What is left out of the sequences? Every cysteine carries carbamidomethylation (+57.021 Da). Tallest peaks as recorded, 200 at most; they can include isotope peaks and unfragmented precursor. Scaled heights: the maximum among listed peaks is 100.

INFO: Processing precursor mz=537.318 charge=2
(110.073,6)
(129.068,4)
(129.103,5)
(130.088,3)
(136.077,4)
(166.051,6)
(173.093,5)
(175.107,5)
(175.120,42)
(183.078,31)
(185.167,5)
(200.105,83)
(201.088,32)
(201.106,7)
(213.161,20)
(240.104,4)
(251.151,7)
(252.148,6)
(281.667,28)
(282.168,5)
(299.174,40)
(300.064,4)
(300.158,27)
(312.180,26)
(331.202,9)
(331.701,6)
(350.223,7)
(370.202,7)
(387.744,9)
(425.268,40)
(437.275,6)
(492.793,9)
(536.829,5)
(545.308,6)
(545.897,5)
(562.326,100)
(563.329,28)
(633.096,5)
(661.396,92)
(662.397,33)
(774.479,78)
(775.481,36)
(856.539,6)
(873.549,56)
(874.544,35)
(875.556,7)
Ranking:
1. AQ(deam)VLVHLHR: fairly high
2. AQVLVHLHR at M+1: very low
PTMs: deamidation on Q2 | Theoretical neutral mass: 1072.6142 Da | Matched intensity: 78% | Protein match: Gamma-soluble NSF attachment protein (NAPG, Q99747) | Position in protein: 199-207 | Organism: Homo sapiens
Assigned peaks under the best match: 562.326 y(4) | 661.396 y(5) | 774.479 y(6) | 873.549 y(7) | 175.120 y(1) | 425.268 y(3) | 775.481 y(6) M+1 | 874.544 y(7) M+1 | 662.397 y(5) M+1 | 201.088 b(2) | 183.078 b(2)-H2O | 563.329 y(4) M+1 | 281.667 y(4)++ | 300.158 b(3) | 312.180 y(2) | 213.161 internal-VL | 387.744 y(6)++ | 331.202 y(5)++ | 350.223 internal-LVH | 251.151 internal-HL | 331.701 y(5)++ M+1 | 110.073 H immonium | 437.275 y(7)++ | 185.167 internal-VL-CO | 173.093 a(2) | 282.168 y(4)++ M+1

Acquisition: Biological source: Homo sapiens. Fragmentation = HCD.